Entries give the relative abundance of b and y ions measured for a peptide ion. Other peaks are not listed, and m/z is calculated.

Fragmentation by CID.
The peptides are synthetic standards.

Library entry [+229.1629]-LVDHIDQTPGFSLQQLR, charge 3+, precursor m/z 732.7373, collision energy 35
1. 288.203 : 100 <y2>
2. 343.254 : 100 <b1>
3. 347.708 : 1400 <b4^2+>
4. 404.250 : 1000 <b5^2+>
5. 416.262 : 400 <y3>
6. 442.323 : 200 <b2>
7. 461.763 : 4600 <b6^2+>
8. 523.293 : 6401 <y9^2+>
9. 525.793 : 5801 <b7^2+>
10. 544.320 : 800 <y4>
11. 557.350 : 1700 <b3>
12. 573.817 : 600 <y10^2+>
13. 576.317 : 10000 <b8^2+>
14. 624.843 : 300 <b9^2+>
15. 637.846 : 100 <y11^2+>
16. 653.354 : 800 <b10^2+>
17. 657.404 : 600 <y5>
18. 694.409 : 1899 <b4>
19. 695.360 : 1000 <y12^2+>
20. 744.436 : 1300 <y6>
21. 751.902 : 200 <y13^2+>
22. 770.404 : 500 <b12^2+>
23. 807.493 : 1000 <b5>
24. 820.431 : 200 <y14^2+>
25. 826.946 : 200 <b13^2+>
26. 891.505 : 700 <y7>
27. 922.520 : 1000 <b6>
28. 948.526 : 800 <y8>
29. 955.004 : 300 <b15^2+>
30. 1011.547 : 800 <b16^2+>
31. 1045.579 : 8999 <y9>
32. 1050.578 : 300 <b7>
33. 1146.627 : 800 <y10>
34. 1151.626 : 900 <b8>
35. 1274.685 : 400 <y11>
36. 1389.712 : 700 <y12>

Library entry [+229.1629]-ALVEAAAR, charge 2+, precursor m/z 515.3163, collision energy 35
1. 175.119 : 2200 <y1>
2. 246.156 : 200 <y2>
3. 301.207 : 2600 <b1>
4. 317.193 : 300 <y3>
5. 365.216 : 100 <y7^2+>
6. 388.230 : 8999 <y4>
7. 414.291 : 5098 <b2>
8. 616.341 : 2200 <y6>
9. 642.402 : 10000 <b4>
10. 713.440 : 3999 <b5>
11. 729.425 : 3501 <y7>
12. 784.477 : 5298 <b6>
13. 855.514 : 3999 <b7>

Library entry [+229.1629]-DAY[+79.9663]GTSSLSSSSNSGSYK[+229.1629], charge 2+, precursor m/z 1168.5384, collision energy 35
1. 345.197 : 4399 <b1>
2. 376.276 : 3000 <y1>
3. 416.234 : 1899 <b2>
4. 539.339 : 3101 <y2>
5. 616.801 : 100 <y10^2+>
6. 626.371 : 1899 <y3>
7. 659.264 : 3000 <b3>
8. 683.393 : 4299 <y4>
9. 716.285 : 1200 <b4>
10. 716.859 : 900 <y12^2+>
11. 760.375 : 100 <y13^2+>
12. 770.425 : 4800 <y5>
13. 810.899 : 300 <y14^2+>
14. 817.333 : 1000 <b5>
15. 839.410 : 300 <y15^2+>
16. 884.468 : 2800 <y6>
17. 904.365 : 1200 <b6>
18. 971.500 : 5200 <y7>
19. 991.397 : 800 <b7>
20. 996.443 : 1000 <y17^2+>
21. 1058.532 : 6899 <y8>
22. 1104.481 : 7998 <b8>
23. 1145.564 : 9502 <y9>
24. 1191.513 : 600 <b9>
25. 1232.596 : 10000 <y10>
26. 1278.545 : 500 <b10>
27. 1345.680 : 2700 <y11>
28. 1365.577 : 200 <b11>
29. 1432.712 : 3601 <y12>
30. 1452.609 : 300 <b12>
31. 1519.744 : 3101 <y13>
32. 1566.652 : 1899 <b13>
33. 1620.791 : 800 <y14>
34. 1653.684 : 300 <b14>
35. 1677.813 : 2400 <y15>
36. 1710.706 : 500 <b15>
37. 1797.738 : 100 <b16>
38. 1920.843 : 500 <y16>
39. 1960.801 : 900 <b17>
40. 1991.880 : 2600 <y17>

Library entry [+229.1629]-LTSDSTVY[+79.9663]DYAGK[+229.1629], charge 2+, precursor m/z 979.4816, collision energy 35
1. 343.254 : 900 <b1>
2. 376.276 : 2200 <y1>
3. 433.297 : 2000 <y2>
4. 444.302 : 700 <b2>
5. 504.334 : 800 <y3>
6. 513.231 : 400 <y6^2+>
7. 531.334 : 800 <b3>
8. 562.765 : 100 <y7^2+>
9. 613.289 : 100 <y8^2+>
10. 646.361 : 10000 <b4>
11. 667.398 : 6602 <y4>
12. 714.318 : 200 <y10^2+>
13. 733.393 : 1000 <b5>
14. 757.834 : 400 <y11^2+>
15. 782.425 : 1100 <y5>
16. 808.358 : 200 <y12^2+>
17. 834.441 : 900 <b6>
18. 933.509 : 2900 <b7>
19. 1025.454 : 1700 <y6>
20. 1124.523 : 700 <y7>
21. 1176.539 : 600 <b8>
22. 1225.570 : 900 <y8>
23. 1291.566 : 3799 <b9>
24. 1312.602 : 6401 <y9>
25. 1427.629 : 800 <y10>
26. 1454.629 : 700 <b10>
27. 1514.661 : 600 <y11>
28. 1525.666 : 900 <b11>
29. 1582.688 : 700 <b12>
30. 1615.709 : 1100 <y12>

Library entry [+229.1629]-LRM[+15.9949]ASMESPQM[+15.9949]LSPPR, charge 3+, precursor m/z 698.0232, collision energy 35
1. 369.224 : 7500 <y3>
2. 456.257 : 7500 <y4>
3. 471.247 : 7500 <y8^2+>
4. 532.775 : 10000 <b7^2+>
5. 569.341 : 7500 <y5>
6. 576.291 : 7500 <b8^2+>
7. 644.805 : 5000 <y11^2+>
8. 646.391 : 2500 <b3>
9. 688.321 : 5000 <y12^2+>
10. 716.376 : 5000 <y6>
11. 762.365 : 5000 <b11^2+>
12. 818.907 : 2500 <b12^2+>
13. 862.423 : 10000 <b13^2+>
14. 935.500 : 2500 <b6>
15. 941.487 : 5000 <y8>
16. 959.475 : 2500 <b15^2+>
17. 1028.519 : 5000 <y9>
18. 1151.575 : 2500 <b8>

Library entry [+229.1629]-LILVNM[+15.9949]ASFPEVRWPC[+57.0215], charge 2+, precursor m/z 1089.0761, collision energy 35
1. 343.254 : 1818 <b1>
2. 456.338 : 3635 <b2>
3. 569.422 : 2727 <b3>
4. 618.282 : 1818 <y4>
5. 668.491 : 4546 <b4>
6. 717.350 : 6362 <y5>
7. 782.534 : 2727 <b5>
8. 804.869 : 2727 <y13^2+>
9. 846.393 : 1818 <y6>
10. 858.489 : 3635 <b13^2+>
11. 917.953 : 1818 <y15^2+>
12. 929.569 : 4546 <b6>
13. 943.445 : 10000 <y7>
14. 951.529 : 4546 <b14^2+>
15. 1000.055 : 1818 <b15^2+>
16. 1000.606 : 4546 <b7>
17. 1177.546 : 1818 <y9>
18. 1234.707 : 2727 <b9>
19. 1248.583 : 3635 <y10>
20. 1331.760 : 1818 <b10>
21. 1460.802 : 1818 <b11>
22. 1509.661 : 1818 <y12>
23. 1608.730 : 909 <y13>
24. 1721.814 : 909 <y14>